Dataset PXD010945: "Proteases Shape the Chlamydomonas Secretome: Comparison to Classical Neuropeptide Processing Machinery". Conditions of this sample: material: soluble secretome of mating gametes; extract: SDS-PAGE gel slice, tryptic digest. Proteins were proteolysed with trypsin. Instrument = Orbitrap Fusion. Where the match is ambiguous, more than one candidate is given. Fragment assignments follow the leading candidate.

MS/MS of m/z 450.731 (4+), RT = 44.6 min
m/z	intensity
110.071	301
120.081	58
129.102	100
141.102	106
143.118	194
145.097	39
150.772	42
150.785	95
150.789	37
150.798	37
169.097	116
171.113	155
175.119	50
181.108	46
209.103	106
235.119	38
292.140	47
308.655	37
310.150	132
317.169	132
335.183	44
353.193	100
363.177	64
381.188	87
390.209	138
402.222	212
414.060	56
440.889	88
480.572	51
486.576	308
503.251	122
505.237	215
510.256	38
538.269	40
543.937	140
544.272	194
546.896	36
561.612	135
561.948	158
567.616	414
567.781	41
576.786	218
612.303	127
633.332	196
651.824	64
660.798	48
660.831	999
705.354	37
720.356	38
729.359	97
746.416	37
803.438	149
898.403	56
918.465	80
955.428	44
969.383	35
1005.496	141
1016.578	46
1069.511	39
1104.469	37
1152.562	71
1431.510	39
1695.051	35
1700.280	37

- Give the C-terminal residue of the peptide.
  Arginine (R)

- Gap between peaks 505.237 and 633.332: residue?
  Observed 128.095, residue mass 128.095, matched to lysine (K).

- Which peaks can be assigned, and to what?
  175.119 [y1], 390.209 [y3], 505.237 [y4], 633.332 [y5], 317.169 [y5^2], 746.416 [y6], 803.438 [y7], 402.222 [y7^2], 918.465 [y8], 1005.496 [y9], 503.251 [y9^2], 1152.562 [y10], 576.786 [y10^2], 612.303 [y11^2], 660.831 [y12^2], 440.889 [y12^3], 729.359 [y13^2], 486.576 [y13^3], 510.256 [y14^3], 543.937 [y15^3], 567.616 [y16^3], 171.113 [b2], 308.655 [y5-NH3^2], 567.781 [y10-H2O^2], 651.824 [y12-H2O^2], 720.356 [y13-H2O^2], 143.118 [a2], 141.102 [internal PA-CO], 169.097 [internal PA], 181.108 [internal AH-CO], 209.103 [internal AH], 235.119 [internal HP], 292.140 [internal TAH-H2O], 310.150 [internal TAH], 381.188 [internal ATAH], 110.071 [imm(H)], 120.081 [imm(F)], 544.272 [y15^3 isotope]

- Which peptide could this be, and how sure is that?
  VATAHPAFSDGLKDQSR
Confidence: 99%

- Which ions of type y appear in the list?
  y1, y3, y4, y5, y6, y7, y8, y9, y10, y11, y12, y13, y14, y15 and y16.

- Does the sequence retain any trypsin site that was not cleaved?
  The chain stayed uncut after K13, which makes 1.

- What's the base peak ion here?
  The ion y12^2 gives the peak at m/z 660.831; it corresponds to the last 12 residues (PAFSDGLKDQSR), charge 2+.

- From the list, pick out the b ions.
  b2.